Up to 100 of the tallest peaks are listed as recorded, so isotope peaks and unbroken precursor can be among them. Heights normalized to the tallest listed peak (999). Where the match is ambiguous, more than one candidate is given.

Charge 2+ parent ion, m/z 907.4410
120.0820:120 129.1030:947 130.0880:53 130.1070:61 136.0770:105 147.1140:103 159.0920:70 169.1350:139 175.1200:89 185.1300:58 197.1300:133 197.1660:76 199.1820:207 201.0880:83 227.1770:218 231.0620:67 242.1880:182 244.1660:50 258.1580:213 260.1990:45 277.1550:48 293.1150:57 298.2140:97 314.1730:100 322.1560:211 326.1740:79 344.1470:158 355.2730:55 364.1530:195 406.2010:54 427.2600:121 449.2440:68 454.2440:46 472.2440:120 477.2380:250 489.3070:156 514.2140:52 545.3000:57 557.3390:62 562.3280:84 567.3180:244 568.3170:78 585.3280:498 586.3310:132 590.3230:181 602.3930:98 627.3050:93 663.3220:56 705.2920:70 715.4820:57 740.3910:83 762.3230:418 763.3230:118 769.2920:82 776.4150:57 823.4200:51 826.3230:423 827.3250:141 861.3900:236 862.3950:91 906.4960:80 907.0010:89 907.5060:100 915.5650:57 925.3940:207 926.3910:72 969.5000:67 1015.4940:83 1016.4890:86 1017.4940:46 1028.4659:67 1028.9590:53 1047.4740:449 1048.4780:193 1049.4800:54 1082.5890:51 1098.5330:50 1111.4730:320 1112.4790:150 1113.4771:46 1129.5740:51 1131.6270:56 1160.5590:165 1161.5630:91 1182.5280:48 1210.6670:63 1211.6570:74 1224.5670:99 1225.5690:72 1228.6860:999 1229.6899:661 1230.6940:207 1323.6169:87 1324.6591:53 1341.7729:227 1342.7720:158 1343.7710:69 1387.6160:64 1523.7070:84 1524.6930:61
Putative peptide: IIAEYIWVGGSGMDM(+15.99)R
Certainty: confident
Alternative assignments: n/a
PTMs: oxidation on M15
Chemical formula: C80H124N20O24S2
Monoisotopic mass: 1812.8539 Da
Error: +7.5 ppm
Intensity explained: 42%
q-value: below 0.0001
Observed mass: 1812.867 Da
Residues the ladder does not order: G10-D14
Peak annotations:
136.08,Imm-Y
159.09,Imm-W
175.12,y1
199.18,a2
227.18,b2
258.16,y2-CH4SO
298.21,b3
314.17,IAE internal
322.16,y2
364.15,AEY internal
406.20,EYI internal
427.26,b4
477.24,IAEY internal
562.33,a5
590.32,b5
762.32,y8-CH4SO
763.32,y8-CH4SO iso1
769.29,y7
826.32,y8
827.33,y8 iso1
861.39,y9-CH4SO
862.40,y9-CH4SO iso1
925.39,y9
926.39,y9 iso1
1047.47,y10-CH4SO
1048.48,y10-CH4SO iso1
1049.48,y10-CH4SO iso2
1111.47,y10
1112.48,y10 iso1
1113.48,y10 iso2
1160.56,y11-CH4SO
1161.56,y11-CH4SO iso1
1224.57,y11
1225.57,y11 iso1
1323.62,y12-CH4SO
1387.62,y12
1523.71,y14-CH4SO

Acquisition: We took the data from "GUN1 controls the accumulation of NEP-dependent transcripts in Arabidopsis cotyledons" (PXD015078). Sample species: Arabidopsis thaliana. The sample: strain: Col-0; genotype: wild type; material: seedlings (cotyledons); treatment: lincomycin; time: 6 days after sowing; extract: soluble protein fraction. Peptides were generated by digestion with trypsin. Instrument used: Q Exactive.